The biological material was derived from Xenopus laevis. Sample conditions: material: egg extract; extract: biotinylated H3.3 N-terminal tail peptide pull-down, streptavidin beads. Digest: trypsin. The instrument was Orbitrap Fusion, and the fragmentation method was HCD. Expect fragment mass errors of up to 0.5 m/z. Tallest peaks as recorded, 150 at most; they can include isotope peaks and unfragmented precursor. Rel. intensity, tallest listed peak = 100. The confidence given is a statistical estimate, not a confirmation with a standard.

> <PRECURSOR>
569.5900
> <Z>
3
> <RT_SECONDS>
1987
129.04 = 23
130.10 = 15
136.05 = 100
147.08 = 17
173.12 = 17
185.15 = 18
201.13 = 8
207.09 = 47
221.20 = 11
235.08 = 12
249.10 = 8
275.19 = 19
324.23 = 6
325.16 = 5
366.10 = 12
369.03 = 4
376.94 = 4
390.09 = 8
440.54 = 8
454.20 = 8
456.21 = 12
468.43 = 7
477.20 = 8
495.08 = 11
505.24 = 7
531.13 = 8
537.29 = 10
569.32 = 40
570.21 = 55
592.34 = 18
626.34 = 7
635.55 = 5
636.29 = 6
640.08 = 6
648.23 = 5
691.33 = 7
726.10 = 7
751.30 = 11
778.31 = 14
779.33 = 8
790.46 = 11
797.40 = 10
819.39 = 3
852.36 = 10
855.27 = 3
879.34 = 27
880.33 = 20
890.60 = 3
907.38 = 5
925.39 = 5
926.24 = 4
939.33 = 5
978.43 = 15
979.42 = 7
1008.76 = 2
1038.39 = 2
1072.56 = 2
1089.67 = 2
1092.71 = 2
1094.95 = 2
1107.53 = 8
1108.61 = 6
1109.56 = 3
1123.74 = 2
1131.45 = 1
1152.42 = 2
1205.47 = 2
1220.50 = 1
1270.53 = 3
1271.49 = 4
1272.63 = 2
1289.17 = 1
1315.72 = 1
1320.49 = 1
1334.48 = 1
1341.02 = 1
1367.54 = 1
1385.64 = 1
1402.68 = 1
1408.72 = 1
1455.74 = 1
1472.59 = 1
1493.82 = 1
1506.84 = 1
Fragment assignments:
m/z 129.04: y1-H2O
m/z 136.05: imm(Y)
m/z 147.08: y1
m/z 207.09: a2
m/z 235.08: b2
m/z 275.19: y2
m/z 390.09: y3 or y6++
m/z 440.54: y7++
m/z 456.21: b8-H2O++
m/z 505.24: y4
m/z 592.34: y5
m/z 636.29: y10++
m/z 778.31: y6
m/z 779.33: y6 13C
m/z 879.34: y7
m/z 880.33: y7 13C
m/z 978.43: y8
m/z 979.42: y8 13C
m/z 1107.53: y9
m/z 1108.61: y9 13C
m/z 1270.53: y10
m/z 1385.64: y11
m/z 1472.59: y12
Best match: AYSDYEVTWSDDKK - 99%
Calculated mass: 1705.7471 Da
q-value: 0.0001
Organism: Xenopus laevis
Stretches of unproven order: A1-Y2